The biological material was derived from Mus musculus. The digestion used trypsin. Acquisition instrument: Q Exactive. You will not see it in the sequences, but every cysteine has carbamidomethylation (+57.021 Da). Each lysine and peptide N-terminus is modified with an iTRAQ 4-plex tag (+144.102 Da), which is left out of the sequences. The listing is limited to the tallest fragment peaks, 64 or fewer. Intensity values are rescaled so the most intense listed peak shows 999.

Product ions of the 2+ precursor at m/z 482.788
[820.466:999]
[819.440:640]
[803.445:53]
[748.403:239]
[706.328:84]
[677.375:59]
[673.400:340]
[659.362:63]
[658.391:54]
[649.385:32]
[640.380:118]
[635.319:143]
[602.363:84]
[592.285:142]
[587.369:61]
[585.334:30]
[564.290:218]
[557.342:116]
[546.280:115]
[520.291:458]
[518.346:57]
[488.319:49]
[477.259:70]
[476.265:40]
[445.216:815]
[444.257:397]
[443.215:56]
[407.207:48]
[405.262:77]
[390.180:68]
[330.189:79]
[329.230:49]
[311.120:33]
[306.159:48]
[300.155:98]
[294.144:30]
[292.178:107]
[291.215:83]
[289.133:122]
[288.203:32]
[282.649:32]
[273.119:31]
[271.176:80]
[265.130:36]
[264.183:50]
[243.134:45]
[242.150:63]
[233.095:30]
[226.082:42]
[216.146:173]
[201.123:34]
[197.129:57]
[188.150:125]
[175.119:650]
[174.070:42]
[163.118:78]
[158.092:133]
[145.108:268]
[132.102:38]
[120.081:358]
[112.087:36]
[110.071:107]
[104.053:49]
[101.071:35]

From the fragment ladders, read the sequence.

The precursor ion at m/z 482.788 carries charge 2+, so its neutral mass is 963.561 Da.

y-ion ladder, read starting at the C-terminus, from H2O plus a proton (19.018):
y1 175.119: +156.101 = R
y2 288.203: +113.084 = L/I
y4 488.319: +200.116 = a gap consistent with L/I + S, or T + V
y5 602.363: +114.044 = N
y6 673.400: +71.037 = A
Remainder from the last y ion to MH+: 291.17 = F with the terminal +144.10

The b series goes from the N-terminus, and its starting value is a proton (1.007):
b1 292.178: +291.171 = F with the terminal +144.10
b3 477.259: +185.081 = a gap consistent with A + N, or G + Q
b4 564.290: +87.031 = S
b5 677.375: +113.085 = L/I
How far from the last b ion to MH+ minus water? 269.18 = a gap consistent with L/I + R

The matched peptide is FANSLIR, calculated mass 963.562 Da. The masses do not tell L from I, so that choice is not read from the ladders.

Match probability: 99%
Ions assigned: y1+ 175.119; y2+ 288.203; y4+ 488.319; y5+ 602.363; y6+ 673.400; b1+ 292.178; b3+ 477.259; b4+ 564.290; b5+ 677.375; y1-NH3+ 158.092; y2-NH3+ 271.176; y5-NH3+ 585.334; b4-H2O+ 546.280; b5-H2O+ 659.362; a1+ 264.183; ANS internal 273.119; imm R-NH3 112.087; imm F 120.081; tag ion 145.108